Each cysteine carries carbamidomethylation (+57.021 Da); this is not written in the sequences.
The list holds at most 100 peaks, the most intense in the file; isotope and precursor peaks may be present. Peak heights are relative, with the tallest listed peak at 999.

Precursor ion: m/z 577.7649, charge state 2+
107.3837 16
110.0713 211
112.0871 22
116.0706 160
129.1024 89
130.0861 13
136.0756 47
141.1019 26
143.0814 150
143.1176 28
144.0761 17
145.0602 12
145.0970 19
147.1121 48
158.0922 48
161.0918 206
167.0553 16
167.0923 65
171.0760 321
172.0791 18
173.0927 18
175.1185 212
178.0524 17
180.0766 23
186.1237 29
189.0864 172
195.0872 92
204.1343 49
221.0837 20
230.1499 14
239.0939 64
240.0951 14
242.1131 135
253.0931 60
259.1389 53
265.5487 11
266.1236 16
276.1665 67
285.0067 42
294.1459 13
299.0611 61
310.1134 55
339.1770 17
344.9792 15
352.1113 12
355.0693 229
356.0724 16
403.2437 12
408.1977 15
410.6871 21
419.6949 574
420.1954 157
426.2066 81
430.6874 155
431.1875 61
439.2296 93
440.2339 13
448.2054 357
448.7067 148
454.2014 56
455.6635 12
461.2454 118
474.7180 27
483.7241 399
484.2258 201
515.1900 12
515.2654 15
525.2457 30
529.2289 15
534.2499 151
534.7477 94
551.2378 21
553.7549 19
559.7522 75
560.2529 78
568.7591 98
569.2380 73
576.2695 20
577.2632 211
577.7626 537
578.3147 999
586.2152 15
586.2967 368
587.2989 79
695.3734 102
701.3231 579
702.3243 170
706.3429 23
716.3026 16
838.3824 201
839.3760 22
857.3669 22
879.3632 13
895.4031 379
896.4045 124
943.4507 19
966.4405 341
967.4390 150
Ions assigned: 701.3231 = y5, 419.6949 = y6++, 577.7626 = p++, 483.7241 = y8++, 895.4031 = y7, 586.2967 = y4, 448.2054 = y7++, 966.4405 = y8, 171.0760 = b2-H2O, 175.1185 = y1, 110.0713 = imm H, 161.0918 = a2, 484.2258 = y8++ isotope, 838.3824 = y6, 189.0864 = b2, 702.3243 = y5 isotope, 420.1954 = y6++ isotope, 534.2499 = y9++, 967.4390 = y8 isotope, 448.7067 = y7++ isotope, 242.1131 = b3-H2O, 896.4045 = y7 isotope, 568.7591 = p-H2O++, 534.7477 = y9++ isotope, 439.2296 = y3, 195.0872 = internal-GH, 426.2066 = a5, 587.2989 = y4 isotope, 276.1665 = y2, 167.0923 = internal-GH-CO, 253.0931 = internal-HD, 454.2014 = b5, 310.1134 = internal-GHD, 259.1389 = y2-NH3, 158.0922 = y1-NH3, 136.0756 = imm Y, 525.2457 = y9-H2O++, 474.7180 = y8-H2O++, 112.0871 = imm R-NH3, 410.6871 = y6-H2O++, 145.0970 = internal-TA-CO, 173.0927 = internal-TA, 172.0791 = b2-H2O isotope, 716.3026 = b7, 266.1236 = internal-AGH, 879.3632 = b8, 440.2339 = y3 isotope
Top candidate: STAGHDFYTR - near certain, 99%
Elemental formula: C50H71N15O17
Monoisotopic mass: 1153.5152 Da
Precursor error: +0.0 ppm
Matched intensity: 69%
Bond coverage: 9 of 9
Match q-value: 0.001
Neutral mass: 1153.515 Da
Order not shown by the fragments: none

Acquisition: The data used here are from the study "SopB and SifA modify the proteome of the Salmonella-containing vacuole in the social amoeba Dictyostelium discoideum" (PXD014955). The study's record names Dictyostelium discoideum and Salmonella enterica subsp. enterica serovar Typhimurium str. 14028S. Conditions of this sample: fraction: gel slice 7. Protease used: trypsin. Setup: Q Exactive, HCD.